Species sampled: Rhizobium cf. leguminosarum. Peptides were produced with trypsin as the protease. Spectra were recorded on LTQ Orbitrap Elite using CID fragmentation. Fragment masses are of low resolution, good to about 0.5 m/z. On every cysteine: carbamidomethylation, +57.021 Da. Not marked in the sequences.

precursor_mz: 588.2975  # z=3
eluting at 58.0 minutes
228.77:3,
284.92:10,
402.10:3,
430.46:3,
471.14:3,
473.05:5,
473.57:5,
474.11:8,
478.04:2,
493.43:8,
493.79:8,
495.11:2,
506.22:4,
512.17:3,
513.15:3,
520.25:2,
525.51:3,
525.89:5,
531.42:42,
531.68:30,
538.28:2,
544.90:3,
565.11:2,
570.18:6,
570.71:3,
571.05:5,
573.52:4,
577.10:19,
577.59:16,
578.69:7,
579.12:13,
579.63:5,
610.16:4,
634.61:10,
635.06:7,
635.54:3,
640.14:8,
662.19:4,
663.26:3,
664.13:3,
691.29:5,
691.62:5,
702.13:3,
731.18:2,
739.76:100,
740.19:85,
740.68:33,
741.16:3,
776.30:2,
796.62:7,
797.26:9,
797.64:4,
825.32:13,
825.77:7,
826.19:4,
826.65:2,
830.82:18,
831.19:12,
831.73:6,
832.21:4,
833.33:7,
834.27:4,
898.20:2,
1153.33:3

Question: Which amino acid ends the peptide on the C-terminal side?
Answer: That is lysine (K).

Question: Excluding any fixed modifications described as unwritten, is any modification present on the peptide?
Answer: Nope.

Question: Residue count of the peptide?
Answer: A total of 17 residues.

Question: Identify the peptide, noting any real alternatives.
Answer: {"LGNPLDPDTSLGPMAHK": 0.99}

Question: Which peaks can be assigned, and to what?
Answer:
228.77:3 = ?,
284.92:10 = b3,
402.10:3 = ?,
430.46:3 = ?,
471.14:3 = ?,
473.05:5 = ?,
473.57:5 = ?,
474.11:8 = ?,
478.04:2 = ?,
493.43:8 = ?,
493.79:8 = ?,
495.11:2 = ?,
506.22:4 = ?,
512.17:3 = ?,
513.15:3 = ?,
520.25:2 = ?,
525.51:3 = ?,
525.89:5 = ?,
531.42:42 = ?,
531.68:30 = y15^3,
538.28:2 = ?,
544.90:3 = ?,
565.11:2 = ?,
570.18:6 = ?,
570.71:3 = ?,
571.05:5 = ?,
573.52:4 = ?,
577.10:19 = y11^2,
577.59:16 = ?,
578.69:7 = ?,
579.12:13 = ?,
579.63:5 = ?,
610.16:4 = ?,
634.61:10 = y12^2,
635.06:7 = ?,
635.54:3 = ?,
640.14:8 = ?,
662.19:4 = ?,
663.26:3 = ?,
664.13:3 = ?,
691.29:5 = ?,
691.62:5 = ?,
702.13:3 = ?,
731.18:2 = ?,
739.76:100 = y14^2,
740.19:85 = ?,
740.68:33 = ?,
741.16:3 = ?,
776.30:2 = ?,
796.62:7 = ?,
797.26:9 = y15^2,
797.64:4 = ?,
825.32:13 = y16^2,
825.77:7 = ?,
826.19:4 = ?,
826.65:2 = ?,
830.82:18 = ?,
831.19:12 = ?,
831.73:6 = ?,
832.21:4 = ?,
833.33:7 = ?,
834.27:4 = ?,
898.20:2 = ?,
1153.33:3 = ?

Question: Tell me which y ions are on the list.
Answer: y11, y12, y14, y15 and y16.

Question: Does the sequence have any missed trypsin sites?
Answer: Count: 0.

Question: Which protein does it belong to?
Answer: Aldehyde dehydrogenase (A4U53_14865, A0A179BX48, Rhizobium leguminosarum), residues 292 to 308 (shared; other genes: 11).